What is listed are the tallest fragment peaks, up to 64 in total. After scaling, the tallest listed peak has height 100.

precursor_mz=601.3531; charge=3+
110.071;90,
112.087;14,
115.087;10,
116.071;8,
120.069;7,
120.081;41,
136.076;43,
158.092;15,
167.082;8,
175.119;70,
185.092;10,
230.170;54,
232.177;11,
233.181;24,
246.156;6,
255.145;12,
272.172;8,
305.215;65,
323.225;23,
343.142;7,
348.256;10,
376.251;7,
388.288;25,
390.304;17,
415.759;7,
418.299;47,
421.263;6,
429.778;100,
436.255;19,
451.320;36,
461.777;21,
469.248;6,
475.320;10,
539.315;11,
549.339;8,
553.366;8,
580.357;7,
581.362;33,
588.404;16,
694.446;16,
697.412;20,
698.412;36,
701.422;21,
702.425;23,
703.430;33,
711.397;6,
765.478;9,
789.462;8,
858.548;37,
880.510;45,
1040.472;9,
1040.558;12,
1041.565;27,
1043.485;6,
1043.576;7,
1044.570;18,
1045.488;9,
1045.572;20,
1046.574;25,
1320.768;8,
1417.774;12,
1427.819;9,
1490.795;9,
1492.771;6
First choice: (tmtpro)-LYLADPM(ox)K(tmtpro)AR
Certainty: confident, 99%
PTMs: a TMTpro tag on the N-terminus, oxidation on M7 and a TMTpro tag on K8
Mass error: -2.4 ppm
Matched intensity: 41%
Bond coverage: 7 of 9
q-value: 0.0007
Species: Homo sapiens
Neutral mass: 1801.037 Da
Order not fixed by the main ion series: P6-K8
Explained peaks:
- y5-CH4SO 2+, 429.78
- y1, 175.12
- intact tag, 305.22
- b1, 418.30
- b5, 880.51
- Y immonium, 136.08
- y5-CH4SO, 858.55
- b2, 581.36
- y5 2+, 461.78
- a1, 390.30
- b3, 694.45
- y1-NH3, 158.09
- R-NH3 immonium, 112.09
- b4, 765.48
- a2, 553.37
- y9-CH4SO, 1320.77
- y2, 246.16

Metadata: This sample is of Homo sapiens origin. Protease used: trypsin. The peptide ions were fragmented by HCD; the mass spectrometer was Orbitrap Exploris 480.